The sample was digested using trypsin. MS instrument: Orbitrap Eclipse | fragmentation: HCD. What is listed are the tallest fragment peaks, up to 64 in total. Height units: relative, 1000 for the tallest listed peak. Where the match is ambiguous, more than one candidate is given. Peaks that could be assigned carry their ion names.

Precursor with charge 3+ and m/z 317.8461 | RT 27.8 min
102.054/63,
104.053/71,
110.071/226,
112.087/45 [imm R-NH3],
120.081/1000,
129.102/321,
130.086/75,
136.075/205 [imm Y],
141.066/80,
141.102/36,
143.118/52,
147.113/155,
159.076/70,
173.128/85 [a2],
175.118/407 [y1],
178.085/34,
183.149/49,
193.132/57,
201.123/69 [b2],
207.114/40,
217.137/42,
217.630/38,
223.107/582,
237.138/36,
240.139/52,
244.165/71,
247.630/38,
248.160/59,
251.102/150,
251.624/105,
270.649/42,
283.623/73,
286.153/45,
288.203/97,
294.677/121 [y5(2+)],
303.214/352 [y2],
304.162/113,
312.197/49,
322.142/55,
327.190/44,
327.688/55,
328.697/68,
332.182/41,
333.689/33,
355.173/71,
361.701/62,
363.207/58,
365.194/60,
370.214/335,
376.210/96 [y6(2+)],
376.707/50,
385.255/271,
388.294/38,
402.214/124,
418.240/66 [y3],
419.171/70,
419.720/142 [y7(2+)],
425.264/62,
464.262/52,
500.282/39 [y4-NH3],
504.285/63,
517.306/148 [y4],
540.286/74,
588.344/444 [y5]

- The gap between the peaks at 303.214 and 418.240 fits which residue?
  Delta = 115.026; match: aspartate (D) (residue mass 115.027).

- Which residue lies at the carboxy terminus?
  Arginine (R).

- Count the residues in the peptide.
  It contains 8 residues.

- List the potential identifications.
  LSYAVDKR
Est. probability: 99%
Lower-ranked matches: none

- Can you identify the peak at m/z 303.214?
  m/z: 303.214 | Ion: y2 | Description: the last 2 residues (KR), charge 1+

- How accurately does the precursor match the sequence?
  The error is -2.2 ppm, given a calculated m/z of 317.8468.